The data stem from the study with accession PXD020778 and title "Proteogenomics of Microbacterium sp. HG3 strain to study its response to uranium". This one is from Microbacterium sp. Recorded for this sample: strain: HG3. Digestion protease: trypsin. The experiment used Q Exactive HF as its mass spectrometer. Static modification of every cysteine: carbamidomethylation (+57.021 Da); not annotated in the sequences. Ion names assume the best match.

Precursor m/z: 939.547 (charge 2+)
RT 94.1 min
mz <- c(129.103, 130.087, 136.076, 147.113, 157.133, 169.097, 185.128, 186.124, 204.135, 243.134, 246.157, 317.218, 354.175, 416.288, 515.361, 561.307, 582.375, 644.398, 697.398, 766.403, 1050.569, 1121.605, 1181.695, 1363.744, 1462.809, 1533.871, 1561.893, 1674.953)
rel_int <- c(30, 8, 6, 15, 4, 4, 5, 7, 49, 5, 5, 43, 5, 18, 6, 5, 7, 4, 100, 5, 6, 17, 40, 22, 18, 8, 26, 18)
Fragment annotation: 147.113 y1, 204.135 y2, 317.218 y3, 416.288 y4, 515.361 y5, 644.398 y6, 1181.695 y11, 582.375 b6, 697.398 b7, 1050.569 b10, 1121.605 b11, 561.307 b11++, 1363.744 b13, 1462.809 b14, 1561.893 b15, 1674.953 b16, 129.103 y1-H2O, 130.087 y1-NH3, 186.124 y2-H2O, 1533.871 a15, 157.133 AL-CO internal, 185.128 AL internal, 243.134 LE internal, 354.175 PQQ internal
Candidate: RALAGLDPQQALEVVLGK (confidence 99%)
Modifications: none | Formula: C83H144N24O25 | Monoisotopic mass: 1877.0734 Da | Explained intensity: 96% | Cleavages seen: 10 of 17 | Order not shown by the fragments: R1-L6, P8-Q10